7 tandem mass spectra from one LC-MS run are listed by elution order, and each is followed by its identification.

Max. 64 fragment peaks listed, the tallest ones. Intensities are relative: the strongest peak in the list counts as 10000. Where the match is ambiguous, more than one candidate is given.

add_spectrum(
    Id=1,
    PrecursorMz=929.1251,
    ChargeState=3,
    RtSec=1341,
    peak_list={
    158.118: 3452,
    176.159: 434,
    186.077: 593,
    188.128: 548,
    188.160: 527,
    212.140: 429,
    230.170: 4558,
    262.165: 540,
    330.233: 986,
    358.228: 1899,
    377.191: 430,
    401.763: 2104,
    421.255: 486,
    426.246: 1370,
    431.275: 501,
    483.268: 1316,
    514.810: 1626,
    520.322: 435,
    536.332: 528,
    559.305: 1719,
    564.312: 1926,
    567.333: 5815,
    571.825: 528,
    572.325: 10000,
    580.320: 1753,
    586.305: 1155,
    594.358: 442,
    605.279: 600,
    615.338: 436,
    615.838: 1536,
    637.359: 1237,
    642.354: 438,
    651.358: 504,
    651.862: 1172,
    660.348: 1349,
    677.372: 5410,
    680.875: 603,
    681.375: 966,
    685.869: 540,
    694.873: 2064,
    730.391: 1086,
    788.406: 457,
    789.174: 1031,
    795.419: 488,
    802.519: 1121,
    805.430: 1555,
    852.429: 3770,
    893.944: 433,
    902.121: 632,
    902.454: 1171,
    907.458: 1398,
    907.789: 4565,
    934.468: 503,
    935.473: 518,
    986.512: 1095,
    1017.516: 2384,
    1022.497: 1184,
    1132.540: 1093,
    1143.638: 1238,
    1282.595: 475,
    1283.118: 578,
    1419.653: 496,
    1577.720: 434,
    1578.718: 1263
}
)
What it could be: {"[TMT6plex]-QSK[TMT6plex]PEDSASAEDM[Oxidation]EQPPGPGPR isolated at M+1": "almost certain"}
Annotated peaks: 230.170 -> cleaved tag | 330.233 -> a1 | 358.228 -> b1 | 401.763 -> b3(2+) | 426.246 -> y4 | 483.268 -> y5 | 514.810 -> b5(2+) | 572.325 -> b6(2+) | 580.320 -> y6 | 615.838 -> b7(2+) | 642.354 -> b8-H2O(2+) | 651.358 -> b8(2+) | 651.862 -> b8(2+) isotope | 660.348 -> y7-NH3 | 677.372 -> y7 | 685.869 -> b9-H2O(2+) | 694.873 -> b9(2+) | 730.391 -> b10(2+) | 788.406 -> y8-NH3 | 802.519 -> b3 | 805.430 -> y8 | 852.429 -> b12(2+) | 907.458 -> p-CH4SO(3+) | 907.789 -> p-CH4SO(3+) isotope | 934.468 -> y9 | 935.473 -> y9 isotope | 1017.516 -> y10-CH4SO | 1132.540 -> y11-CH4SO | 1143.638 -> b6 | 1419.653 -> y14-CH4SO | 1577.720 -> y16-CH4SO | 1578.718 -> y16-CH4SO isotope

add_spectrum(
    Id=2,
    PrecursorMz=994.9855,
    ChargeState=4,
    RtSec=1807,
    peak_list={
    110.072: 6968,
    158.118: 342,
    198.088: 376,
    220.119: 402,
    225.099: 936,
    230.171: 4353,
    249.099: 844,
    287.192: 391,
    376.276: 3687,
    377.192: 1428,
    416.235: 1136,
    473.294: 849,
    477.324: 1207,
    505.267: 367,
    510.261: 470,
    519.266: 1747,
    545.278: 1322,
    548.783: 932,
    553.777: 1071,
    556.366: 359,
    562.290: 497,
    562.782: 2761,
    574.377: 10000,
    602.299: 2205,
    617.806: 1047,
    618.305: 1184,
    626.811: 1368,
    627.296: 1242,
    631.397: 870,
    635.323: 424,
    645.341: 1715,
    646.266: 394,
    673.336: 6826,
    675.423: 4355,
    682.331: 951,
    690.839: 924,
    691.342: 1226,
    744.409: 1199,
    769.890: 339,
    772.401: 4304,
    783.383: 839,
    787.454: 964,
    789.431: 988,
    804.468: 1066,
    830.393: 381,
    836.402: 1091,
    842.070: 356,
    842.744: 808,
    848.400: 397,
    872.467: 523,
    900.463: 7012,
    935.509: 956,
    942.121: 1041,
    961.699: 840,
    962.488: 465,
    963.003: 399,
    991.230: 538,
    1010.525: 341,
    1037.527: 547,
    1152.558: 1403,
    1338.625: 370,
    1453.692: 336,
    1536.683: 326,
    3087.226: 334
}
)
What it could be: {"[TMT6plex]-GEEGAVQHSQQGQENQDK[TMT6plex]DIADGC[Carbamidomethyl]METPTK[TMT6plex] isolated at M+2": "highly likely"}
Annotated peaks: 110.072 -> immonium H | 225.099 -> internal HS | 230.171 -> cleaved tag | 287.192 -> b1 | 376.276 -> y1 | 416.235 -> b2 | 473.294 -> internal DK[TMT6plex] | 477.324 -> y2 | 510.261 -> b8-H2O(2+) | 519.266 -> b8(2+) | 545.278 -> b3 | 553.777 -> b9-H2O(2+) | 556.366 -> y3-H2O | 562.782 -> b9(2+) | 574.377 -> y3 | 602.299 -> b4 | 617.806 -> b10-H2O(2+) | 618.305 -> b10-H2O(2+) isotope | 626.811 -> b10(2+) | 645.341 -> a5 | 673.336 -> b5 | 675.423 -> y4 | 682.331 -> b11-NH3(2+) | 690.839 -> b11(2+) | 691.342 -> b11(2+) isotope | 744.409 -> a6 | 772.401 -> b6 | 783.383 -> b13(2+) | 804.468 -> y5 | 842.070 -> b19(3+) | 872.467 -> a7 | 900.463 -> b7 | 935.509 -> y6 | 1037.527 -> b8 | 1152.558 -> y8 | 1338.625 -> y10

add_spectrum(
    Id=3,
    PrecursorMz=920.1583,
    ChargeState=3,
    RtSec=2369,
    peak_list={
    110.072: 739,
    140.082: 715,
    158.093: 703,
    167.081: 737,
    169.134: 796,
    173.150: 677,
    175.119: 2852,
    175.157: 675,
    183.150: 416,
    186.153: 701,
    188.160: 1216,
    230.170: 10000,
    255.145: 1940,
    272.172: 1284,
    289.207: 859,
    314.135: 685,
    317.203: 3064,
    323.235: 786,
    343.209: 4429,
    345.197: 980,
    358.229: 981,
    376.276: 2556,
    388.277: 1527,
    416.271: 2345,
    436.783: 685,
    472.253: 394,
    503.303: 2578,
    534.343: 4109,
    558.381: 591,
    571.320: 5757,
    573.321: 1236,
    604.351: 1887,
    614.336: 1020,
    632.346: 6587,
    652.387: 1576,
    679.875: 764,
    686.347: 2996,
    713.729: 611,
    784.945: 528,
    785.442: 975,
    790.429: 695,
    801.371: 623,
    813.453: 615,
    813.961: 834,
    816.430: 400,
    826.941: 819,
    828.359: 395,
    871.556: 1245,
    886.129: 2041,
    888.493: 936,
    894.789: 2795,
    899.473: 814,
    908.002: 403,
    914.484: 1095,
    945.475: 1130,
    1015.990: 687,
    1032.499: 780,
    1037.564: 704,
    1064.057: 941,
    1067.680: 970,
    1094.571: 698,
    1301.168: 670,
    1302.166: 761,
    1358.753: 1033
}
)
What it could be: {"[TMT6plex]-SVSEPSESTGPITVK[TMT6plex]DDVEAPR": "almost certain"}
Annotated peaks: 158.093 -> y1-NH3 | 175.119 -> y1 | 230.170 -> cleaved tag | 255.145 -> y2-NH3 | 272.172 -> y2 | 289.207 -> a1 | 314.135 -> internal SEP | 317.203 -> b1 | 343.209 -> y3 | 388.277 -> a2 | 416.271 -> b2 | 472.253 -> y4 | 503.303 -> b3 | 558.381 -> internal TVK[TMT6plex] | 571.320 -> y5 | 604.351 -> a4 | 614.336 -> b4-H2O | 632.346 -> b4 | 679.875 -> y10(2+) | 686.347 -> y6 | 784.945 -> y12(2+) | 785.442 -> y12(2+) isotope | 801.371 -> y7 | 813.453 -> y13(2+) | 813.961 -> y13(2+) isotope | 816.430 -> b6 | 914.484 -> p-NH3(3+) | 945.475 -> b7 | 1032.499 -> b8 | 1064.057 -> y18(2+) | 1094.571 -> b17(2+) | 1358.753 -> y10

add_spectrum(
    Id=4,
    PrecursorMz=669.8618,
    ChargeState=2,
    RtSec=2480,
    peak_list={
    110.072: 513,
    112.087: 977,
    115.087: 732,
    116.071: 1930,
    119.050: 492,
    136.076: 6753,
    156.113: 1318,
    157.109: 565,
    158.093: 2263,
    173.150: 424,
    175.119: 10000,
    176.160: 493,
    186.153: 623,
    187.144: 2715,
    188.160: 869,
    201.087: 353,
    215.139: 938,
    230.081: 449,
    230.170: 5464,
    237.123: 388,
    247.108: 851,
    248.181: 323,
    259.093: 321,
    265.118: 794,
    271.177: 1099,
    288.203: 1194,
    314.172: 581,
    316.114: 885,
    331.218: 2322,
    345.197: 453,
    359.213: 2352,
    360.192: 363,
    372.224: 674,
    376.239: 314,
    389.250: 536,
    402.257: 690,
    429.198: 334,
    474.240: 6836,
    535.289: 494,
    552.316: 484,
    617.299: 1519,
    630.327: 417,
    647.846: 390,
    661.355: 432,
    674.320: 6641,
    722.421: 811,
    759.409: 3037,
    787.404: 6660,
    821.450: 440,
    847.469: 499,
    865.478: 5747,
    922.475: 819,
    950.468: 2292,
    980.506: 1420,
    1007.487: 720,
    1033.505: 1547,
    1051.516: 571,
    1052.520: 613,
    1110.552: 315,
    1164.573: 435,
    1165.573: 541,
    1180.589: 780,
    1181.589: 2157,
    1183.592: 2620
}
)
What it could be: {"[TMT6plex]-EDE[Methyl]GLYTIR": "highly likely"}
Annotated peaks: 112.087 -> immonium R-NH3 | 136.076 -> immonium Y | 157.109 -> y1-H2O | 158.093 -> y1-NH3 | 175.119 -> y1 | 187.144 -> internal TI-CO | 201.087 -> internal E[Methyl]G | 215.139 -> internal TI | 230.170 -> cleaved tag | 237.123 -> internal YT-CO | 247.108 -> internal YT-H2O | 259.093 -> internal DE[Methyl] | 265.118 -> internal YT | 271.177 -> y2-NH3 | 288.203 -> y2 | 314.172 -> internal E[Methyl]GL | 316.114 -> internal DE[Methyl]G | 331.218 -> a1 | 359.213 -> b1 | 372.224 -> y3-NH3 | 389.250 -> y3 | 429.198 -> internal DE[Methyl]GL | 474.240 -> b2 | 535.289 -> y4-NH3 | 552.316 -> y4 | 617.299 -> b3 | 674.320 -> b4 | 722.421 -> y6 | 759.409 -> a5 | 787.404 -> b5 | 847.469 -> y7-H2O | 865.478 -> y7 | 922.475 -> a6 | 950.468 -> b6 | 980.506 -> y8 | 1033.505 -> b7-H2O | 1051.516 -> b7 | 1052.520 -> b7 isotope

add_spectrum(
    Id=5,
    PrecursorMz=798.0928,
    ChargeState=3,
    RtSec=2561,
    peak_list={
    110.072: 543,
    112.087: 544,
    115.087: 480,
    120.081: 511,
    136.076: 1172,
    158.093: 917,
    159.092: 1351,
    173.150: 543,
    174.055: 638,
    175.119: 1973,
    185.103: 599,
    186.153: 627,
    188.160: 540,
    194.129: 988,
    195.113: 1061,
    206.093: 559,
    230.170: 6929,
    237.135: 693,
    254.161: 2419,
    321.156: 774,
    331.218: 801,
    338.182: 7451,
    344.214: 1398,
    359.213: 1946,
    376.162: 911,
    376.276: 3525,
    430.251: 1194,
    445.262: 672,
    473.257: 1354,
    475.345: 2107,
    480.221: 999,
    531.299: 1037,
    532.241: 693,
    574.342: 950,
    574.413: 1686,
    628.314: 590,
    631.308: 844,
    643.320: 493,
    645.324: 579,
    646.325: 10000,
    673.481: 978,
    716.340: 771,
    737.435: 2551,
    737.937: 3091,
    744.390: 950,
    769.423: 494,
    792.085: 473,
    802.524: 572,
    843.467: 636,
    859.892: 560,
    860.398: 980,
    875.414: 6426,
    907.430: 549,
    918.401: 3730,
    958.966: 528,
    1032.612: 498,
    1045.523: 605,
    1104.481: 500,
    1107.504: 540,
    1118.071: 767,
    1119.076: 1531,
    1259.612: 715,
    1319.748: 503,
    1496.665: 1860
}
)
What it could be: {"[TMT6plex]-NEGGESDWVRTEEVVVK[TMT6plex] isolated at M+1": "almost certain"}
Annotated peaks: 112.087 -> immonium R-NH3 | 159.092 -> immonium W | 230.170 -> cleaved tag | 344.214 -> b1 | 376.276 -> y1 | 445.262 -> a2 | 473.257 -> b2 | 475.345 -> y2 | 574.413 -> y3 | 673.481 -> y4 | 716.340 -> b5 | 737.435 -> y10(2+) | 737.937 -> y10(2+) isotope | 792.085 -> p-NH3(3+) | 802.524 -> y5 | 859.892 -> b13(2+) | 860.398 -> b13(2+) isotope | 918.401 -> b7 | 958.966 -> b15(2+) | 1032.612 -> y7 | 1104.481 -> b8

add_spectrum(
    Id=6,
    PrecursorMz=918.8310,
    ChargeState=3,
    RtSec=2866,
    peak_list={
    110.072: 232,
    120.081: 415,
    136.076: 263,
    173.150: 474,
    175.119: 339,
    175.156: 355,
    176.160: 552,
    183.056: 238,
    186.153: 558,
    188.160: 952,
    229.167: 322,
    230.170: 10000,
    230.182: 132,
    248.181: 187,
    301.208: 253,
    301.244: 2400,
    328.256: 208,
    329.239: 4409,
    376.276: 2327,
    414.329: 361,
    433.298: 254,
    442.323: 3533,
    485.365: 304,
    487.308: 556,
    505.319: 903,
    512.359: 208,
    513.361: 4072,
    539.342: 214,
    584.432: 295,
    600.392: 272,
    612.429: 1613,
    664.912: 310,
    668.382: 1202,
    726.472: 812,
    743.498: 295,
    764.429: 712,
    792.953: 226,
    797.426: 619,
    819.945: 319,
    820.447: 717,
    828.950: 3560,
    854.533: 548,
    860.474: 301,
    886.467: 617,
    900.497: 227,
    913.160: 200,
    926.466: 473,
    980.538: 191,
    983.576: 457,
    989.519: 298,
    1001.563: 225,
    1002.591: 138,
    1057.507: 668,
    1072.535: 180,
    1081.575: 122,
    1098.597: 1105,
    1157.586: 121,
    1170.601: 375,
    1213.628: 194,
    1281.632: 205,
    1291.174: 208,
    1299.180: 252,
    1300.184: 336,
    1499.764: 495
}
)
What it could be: {"[TMT6plex]-VLAVNQEN[Deamidated]EK[TMT6plex]LMEEYEK[TMT6plex]": "almost certain"}
Annotated peaks: 136.076 -> immonium Y | 230.170 -> cleaved tag | 301.244 -> a1 | 329.239 -> b1 | 376.276 -> y1 | 414.329 -> a2 | 442.323 -> b2 | 485.365 -> a3 | 487.308 -> y2-H2O | 505.319 -> y2 | 513.361 -> b3 | 584.432 -> a4 | 600.392 -> internal EK[TMT6plex]L | 612.429 -> b4 | 668.382 -> y3 | 726.472 -> b5 | 764.429 -> y8(2+) | 792.953 -> b10(2+) | 797.426 -> y4 | 819.945 -> y9-H2O(2+) | 828.950 -> y9(2+) | 854.533 -> b6 | 886.467 -> y10(2+) | 913.160 -> p-NH3(3+) | 926.466 -> y5 | 983.576 -> b7 | 1057.507 -> y6 | 1081.575 -> b8-NH3 | 1098.597 -> b8 | 1170.601 -> y7 | 1213.628 -> y16(2+)

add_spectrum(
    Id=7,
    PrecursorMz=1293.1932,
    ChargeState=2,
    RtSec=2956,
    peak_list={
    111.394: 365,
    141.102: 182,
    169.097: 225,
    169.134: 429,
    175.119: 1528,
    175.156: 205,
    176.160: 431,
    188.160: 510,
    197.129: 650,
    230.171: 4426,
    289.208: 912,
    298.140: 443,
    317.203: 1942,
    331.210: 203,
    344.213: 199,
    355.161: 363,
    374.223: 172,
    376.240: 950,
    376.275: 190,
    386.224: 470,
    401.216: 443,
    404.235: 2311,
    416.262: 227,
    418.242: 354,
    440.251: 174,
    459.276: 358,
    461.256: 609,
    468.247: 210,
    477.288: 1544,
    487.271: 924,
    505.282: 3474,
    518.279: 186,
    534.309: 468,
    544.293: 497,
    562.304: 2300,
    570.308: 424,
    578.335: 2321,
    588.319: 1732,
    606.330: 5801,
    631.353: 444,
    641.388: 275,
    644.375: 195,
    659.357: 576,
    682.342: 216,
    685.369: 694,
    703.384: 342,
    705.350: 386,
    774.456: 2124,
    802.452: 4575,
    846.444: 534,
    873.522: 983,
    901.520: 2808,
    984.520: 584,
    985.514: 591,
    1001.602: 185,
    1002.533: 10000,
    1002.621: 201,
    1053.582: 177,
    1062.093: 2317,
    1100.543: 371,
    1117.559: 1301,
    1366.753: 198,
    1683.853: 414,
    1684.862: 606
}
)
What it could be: {"[TMT6plex]-SSTTPVVPAEGLVN[Deamidated]GVGASGGVSGVR isolated at M+1": "highly likely"}
Annotated peaks: 141.102 -> internal PA-CO | 169.097 -> internal PA | 169.134 -> internal PV-CO | 175.119 -> y1 | 197.129 -> internal PV | 230.171 -> cleaved tag | 289.208 -> a1 | 298.140 -> internal PAE | 317.203 -> b1 | 331.210 -> y3 | 355.161 -> internal PAEG | 376.240 -> a2 | 386.224 -> b2-H2O | 401.216 -> y4-NH3 | 404.235 -> b2 | 418.242 -> y4 | 468.247 -> internal PAEGL | 477.288 -> a3 | 487.271 -> b3-H2O | 505.282 -> b3 | 578.335 -> a4 | 588.319 -> b4-H2O | 606.330 -> b4 | 631.353 -> y7 | 685.369 -> b5-H2O | 703.384 -> b5 | 774.456 -> a6 | 802.452 -> b6 | 846.444 -> y10 | 873.522 -> a7 | 901.520 -> b7 | 984.520 -> y12-H2O | 985.514 -> y12-NH3 | 1002.533 -> y12 | 1100.543 -> y13-NH3 | 1117.559 -> y13 | 1683.853 -> y19 | 1684.862 -> y19 isotope

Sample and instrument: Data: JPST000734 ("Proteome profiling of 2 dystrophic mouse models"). The sample analysed here came from Mus musculus. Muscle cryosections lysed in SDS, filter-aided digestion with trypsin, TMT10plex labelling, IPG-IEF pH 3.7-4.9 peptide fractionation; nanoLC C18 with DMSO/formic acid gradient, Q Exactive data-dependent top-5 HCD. Experimental condition: strain: C57BL/6 background; material: tibialis anterior muscle; health: mixed: healthy and Duchenne muscular dystrophy models; multiplexed genotypes: wild type, mdx, mdx52 (3 mice each); fraction: IEF fraction 29. Protease used: trypsin. Instrument = Q Exactive; fragmentation = HCD.